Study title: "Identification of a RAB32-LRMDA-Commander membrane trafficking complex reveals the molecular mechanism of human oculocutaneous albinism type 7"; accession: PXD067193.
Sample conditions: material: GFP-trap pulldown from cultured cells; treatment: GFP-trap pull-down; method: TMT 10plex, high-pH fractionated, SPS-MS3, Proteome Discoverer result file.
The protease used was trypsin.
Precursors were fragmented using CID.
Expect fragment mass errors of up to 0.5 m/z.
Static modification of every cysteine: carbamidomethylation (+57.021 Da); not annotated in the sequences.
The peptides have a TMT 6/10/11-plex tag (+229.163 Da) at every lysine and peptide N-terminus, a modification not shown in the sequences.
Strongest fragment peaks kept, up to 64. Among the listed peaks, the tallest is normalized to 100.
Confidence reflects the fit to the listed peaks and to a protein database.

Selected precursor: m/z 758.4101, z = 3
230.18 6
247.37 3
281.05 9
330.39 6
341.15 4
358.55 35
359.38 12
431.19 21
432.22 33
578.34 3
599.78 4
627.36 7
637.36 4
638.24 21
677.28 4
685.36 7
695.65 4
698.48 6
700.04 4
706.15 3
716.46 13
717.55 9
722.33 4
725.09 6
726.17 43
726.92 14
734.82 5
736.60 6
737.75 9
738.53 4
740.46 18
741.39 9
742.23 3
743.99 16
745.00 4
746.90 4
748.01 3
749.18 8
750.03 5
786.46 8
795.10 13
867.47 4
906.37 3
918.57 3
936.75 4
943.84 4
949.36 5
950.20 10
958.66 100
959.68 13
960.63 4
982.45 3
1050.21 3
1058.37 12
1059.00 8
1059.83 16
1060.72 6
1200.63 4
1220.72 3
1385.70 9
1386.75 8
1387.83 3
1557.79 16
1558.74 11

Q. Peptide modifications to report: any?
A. No.

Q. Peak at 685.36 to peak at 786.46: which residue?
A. A residue mass of 101.05, that of threonine (T), matches the observed gap of 101.10.

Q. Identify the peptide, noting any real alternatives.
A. QPTETPVASQSSDKPSR
Confidence in the match: 99%

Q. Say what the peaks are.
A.
716.46: y4
918.57: y6
1220.72: y9
795.10: y13²⁺
958.66: y16²⁺
358.55: b1
685.36: b4
786.46: b5
982.45: b7
1557.79: b13
1050.21: b16²⁺
698.48: y4-H2O
330.39: a1
1558.74: b13+i